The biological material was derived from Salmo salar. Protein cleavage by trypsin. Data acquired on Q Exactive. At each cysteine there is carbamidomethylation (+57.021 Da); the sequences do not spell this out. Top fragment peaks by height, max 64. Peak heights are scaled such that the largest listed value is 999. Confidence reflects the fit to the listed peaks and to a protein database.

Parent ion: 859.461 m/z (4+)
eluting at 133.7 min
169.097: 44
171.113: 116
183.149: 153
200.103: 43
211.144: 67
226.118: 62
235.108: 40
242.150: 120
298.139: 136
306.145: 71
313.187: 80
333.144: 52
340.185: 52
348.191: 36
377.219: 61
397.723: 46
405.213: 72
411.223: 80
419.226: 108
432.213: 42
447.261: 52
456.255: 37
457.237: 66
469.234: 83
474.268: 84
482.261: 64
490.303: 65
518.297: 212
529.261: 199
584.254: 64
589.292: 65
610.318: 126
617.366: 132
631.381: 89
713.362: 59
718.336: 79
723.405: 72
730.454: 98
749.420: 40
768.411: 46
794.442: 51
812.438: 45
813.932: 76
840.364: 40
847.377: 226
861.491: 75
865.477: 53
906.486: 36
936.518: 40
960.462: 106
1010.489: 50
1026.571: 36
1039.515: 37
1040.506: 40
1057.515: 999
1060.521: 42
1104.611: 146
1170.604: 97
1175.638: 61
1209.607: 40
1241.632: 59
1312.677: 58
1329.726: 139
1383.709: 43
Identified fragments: y_4 (474.268); y_5 (589.292); y_6 (718.336); y_7 (847.377); y_8 (960.462); y_9 (1057.515); y_9(2+) (529.261); y_10 (1170.604); y_11 (1241.632); y_12 (1312.677); y_13 (1383.709); b_2 (171.113); b_3 (242.150); b_4 (405.213); b_5 (518.297); b_6 (617.366); b_7 (730.454); b_8 (861.491); b_10 (1104.611); b_12 (1329.726); b_15(2+) (813.932); b_19(2+) (1026.571); y_4-H2O (456.255); y_4-NH3 (457.237); a_4 (377.219); a_5 (490.303); int(PA) (169.097); int(LP-CO) (183.149); int(AQ) (200.103); int(LP) (211.144); int(PQ) (226.118); int(AY) (235.108); int(PAE) (298.139); int(AAY) (306.145); int(LAQ) (313.187); int(PIE) (340.185); int(AYL) (348.191); int(PAEL) (411.223); int(AAYL) (419.226); int(AYLV) (447.261); int(PAELA) (482.261); int(PIEED) (584.254); int(PAELAQ) (610.318)
Top candidate: VAAYLVLMKDPQPAELAQLAAALPIEEDQQAK (near certain, 99%)
Modifications: none
Monoisotopic mass: 3433.8167 Da
Matched intensity: 82%
Backbone bonds with an ion: 20 of 31
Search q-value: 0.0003
Measured neutral mass: 3433.815 Da
Residues whose order the peaks leave open: V1-A2, K9-D10, P11-Q12, P13-E15, L16-L19, Q29-K32